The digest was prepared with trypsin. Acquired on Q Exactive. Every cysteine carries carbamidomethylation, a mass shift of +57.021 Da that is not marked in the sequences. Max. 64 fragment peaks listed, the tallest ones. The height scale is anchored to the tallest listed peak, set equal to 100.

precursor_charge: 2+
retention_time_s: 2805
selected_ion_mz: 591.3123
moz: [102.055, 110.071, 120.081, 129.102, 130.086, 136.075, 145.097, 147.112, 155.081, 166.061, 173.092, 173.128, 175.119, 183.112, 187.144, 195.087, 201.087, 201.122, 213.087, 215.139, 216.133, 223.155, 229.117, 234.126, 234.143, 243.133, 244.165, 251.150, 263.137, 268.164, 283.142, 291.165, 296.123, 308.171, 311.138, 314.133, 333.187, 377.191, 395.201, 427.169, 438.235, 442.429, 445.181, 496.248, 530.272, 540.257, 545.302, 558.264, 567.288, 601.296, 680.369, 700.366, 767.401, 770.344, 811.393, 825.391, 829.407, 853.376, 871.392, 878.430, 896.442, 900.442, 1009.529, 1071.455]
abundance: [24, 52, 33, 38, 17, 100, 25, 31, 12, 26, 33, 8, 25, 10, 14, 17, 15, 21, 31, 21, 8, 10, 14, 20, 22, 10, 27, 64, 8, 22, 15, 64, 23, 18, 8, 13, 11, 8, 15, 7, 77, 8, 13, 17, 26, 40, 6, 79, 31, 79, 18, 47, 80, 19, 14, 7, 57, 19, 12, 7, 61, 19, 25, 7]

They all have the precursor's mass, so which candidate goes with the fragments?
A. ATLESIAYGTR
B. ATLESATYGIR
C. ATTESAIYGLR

Selected: A, ATLESIAYGTR. Matches among the b and y ions: 9 for A, 6 for B and 3 for C.

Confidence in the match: very strong
Marked peaks:
136.075,imm Y
767.401,y7
896.442,y8
173.092,b2
567.288,y5
1009.529,y9
145.097,a2
175.119,y1
102.055,imm E
268.164,b3-H2O
680.369,y6
496.248,y4
155.081,b2-H2O
333.187,y3
878.430,y8-H2O
Another precursor seems to contribute: IHGSYPDTAEVYFGSK (3+), giving y1 147.112, y2 234.143, b2 251.150, y3 291.165, b3 308.171, b4 395.201, y4 438.235, b5 558.264, y5 601.296, y6 700.366, b7 770.344, y7 829.407, b8 871.392, y8 900.442